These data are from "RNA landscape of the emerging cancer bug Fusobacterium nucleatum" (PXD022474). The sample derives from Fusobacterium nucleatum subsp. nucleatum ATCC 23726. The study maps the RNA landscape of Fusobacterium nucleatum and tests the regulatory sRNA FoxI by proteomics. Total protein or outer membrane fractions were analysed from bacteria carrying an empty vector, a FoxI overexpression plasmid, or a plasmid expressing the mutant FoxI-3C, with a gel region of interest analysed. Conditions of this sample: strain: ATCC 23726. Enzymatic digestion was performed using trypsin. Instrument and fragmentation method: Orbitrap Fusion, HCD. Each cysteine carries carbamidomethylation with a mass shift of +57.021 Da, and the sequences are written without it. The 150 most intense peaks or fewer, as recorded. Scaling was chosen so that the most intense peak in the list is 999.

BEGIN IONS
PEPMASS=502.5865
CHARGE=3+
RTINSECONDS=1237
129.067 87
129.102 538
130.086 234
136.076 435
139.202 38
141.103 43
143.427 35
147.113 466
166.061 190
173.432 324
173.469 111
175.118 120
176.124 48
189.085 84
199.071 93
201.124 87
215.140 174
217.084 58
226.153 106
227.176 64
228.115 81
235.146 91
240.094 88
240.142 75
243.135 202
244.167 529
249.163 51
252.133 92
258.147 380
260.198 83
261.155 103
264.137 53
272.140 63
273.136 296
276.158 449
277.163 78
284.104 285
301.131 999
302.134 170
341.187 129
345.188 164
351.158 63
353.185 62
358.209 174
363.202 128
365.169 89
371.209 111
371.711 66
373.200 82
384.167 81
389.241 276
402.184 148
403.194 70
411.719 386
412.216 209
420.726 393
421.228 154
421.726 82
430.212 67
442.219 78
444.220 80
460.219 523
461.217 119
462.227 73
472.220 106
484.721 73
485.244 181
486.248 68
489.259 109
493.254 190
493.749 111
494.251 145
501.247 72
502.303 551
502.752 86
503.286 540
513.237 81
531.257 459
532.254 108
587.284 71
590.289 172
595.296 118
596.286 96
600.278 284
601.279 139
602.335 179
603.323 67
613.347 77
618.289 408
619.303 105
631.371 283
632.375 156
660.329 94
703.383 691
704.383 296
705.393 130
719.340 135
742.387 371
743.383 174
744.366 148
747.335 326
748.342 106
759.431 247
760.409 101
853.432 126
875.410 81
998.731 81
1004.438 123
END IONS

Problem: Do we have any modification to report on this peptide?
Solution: Yes, deamidation on N4.

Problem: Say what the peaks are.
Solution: y1 (147.11), y2 (276.16), y3 (389.24), y5 (631.37), y6 (759.43), b2 (189.09), b3 (345.19), b4 (460.22), b5 (531.26), b6 (618.29), b7 (747.34), b9 (1004.44), y1-H2O (129.10), y1-NH3 (130.09), y2-H2O (258.15), y6-H2O++ (371.21), b6-H2O (600.28), b6-NH3++ (301.13), b7-H2O++ (365.17), a7 (719.34), y2 isotope (277.16), y6-H2O++ isotope (371.71), b6-H2O isotope (601.28), y5 isotope (632.38), b7 isotope (748.34)

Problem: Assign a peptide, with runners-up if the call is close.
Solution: {"STRN[Deamidated]ASEQELIEK": "98%"}

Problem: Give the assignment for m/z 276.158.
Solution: Ion y2 is the peak at m/z 276.158: the last 2 residues (EK), charge 1+.